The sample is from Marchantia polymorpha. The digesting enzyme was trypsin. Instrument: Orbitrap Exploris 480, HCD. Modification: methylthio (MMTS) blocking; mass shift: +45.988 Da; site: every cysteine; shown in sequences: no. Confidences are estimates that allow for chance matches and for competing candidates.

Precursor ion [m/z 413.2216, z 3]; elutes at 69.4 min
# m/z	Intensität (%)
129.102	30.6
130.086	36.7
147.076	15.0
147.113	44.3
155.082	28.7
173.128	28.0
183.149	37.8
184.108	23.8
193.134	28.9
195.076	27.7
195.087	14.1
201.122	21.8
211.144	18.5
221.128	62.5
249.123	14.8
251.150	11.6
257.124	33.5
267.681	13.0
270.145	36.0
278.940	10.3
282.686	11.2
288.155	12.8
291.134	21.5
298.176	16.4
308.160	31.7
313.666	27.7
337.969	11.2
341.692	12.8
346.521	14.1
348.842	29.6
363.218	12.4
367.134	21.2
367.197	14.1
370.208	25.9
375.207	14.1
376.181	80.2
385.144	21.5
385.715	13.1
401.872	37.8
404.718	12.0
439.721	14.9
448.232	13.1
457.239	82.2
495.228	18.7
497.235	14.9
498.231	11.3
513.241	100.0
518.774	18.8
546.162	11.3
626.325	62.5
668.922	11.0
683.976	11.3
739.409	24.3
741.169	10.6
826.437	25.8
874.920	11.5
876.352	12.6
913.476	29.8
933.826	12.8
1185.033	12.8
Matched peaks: 147.113 is y1, 376.181 is y4, 513.241 is y5, 257.124 is y5 2+, 626.325 is y6, 313.666 is y6 2+, 739.409 is y7, 370.208 is y7 2+, 826.437 is y8, 913.476 is y9, 457.239 is y9 2+, 375.207 is y11 3+, 129.102 is y1-H2O, 130.086 is y1-NH3, 495.228 is y5-H2O, 404.718 is y8-H2O 2+, 448.232 is y9-H2O 2+, 195.076 is b2-NH3, 308.160 is b3-NH3, 184.108 is a2, 173.128 is internal LS-CO, 183.149 is internal PL-CO, 195.087 is internal HG, 201.122 is internal LS, 211.144 is internal PL, 251.150 is internal LH, 270.145 is internal LSS-H2O, 288.155 is internal LSS, 298.176 is internal PLS, 367.134 is internal HGGD
Proposed peptide: NPLSSLLHGGDK
Chance of being right: 0.99
Mods: none; Share of listed intensity explained: 65%; Cleavages seen: 8 of 11; Neutral mass: 1236.643 Da; Order not fixed by the main ion series: P2-L3, G9-D11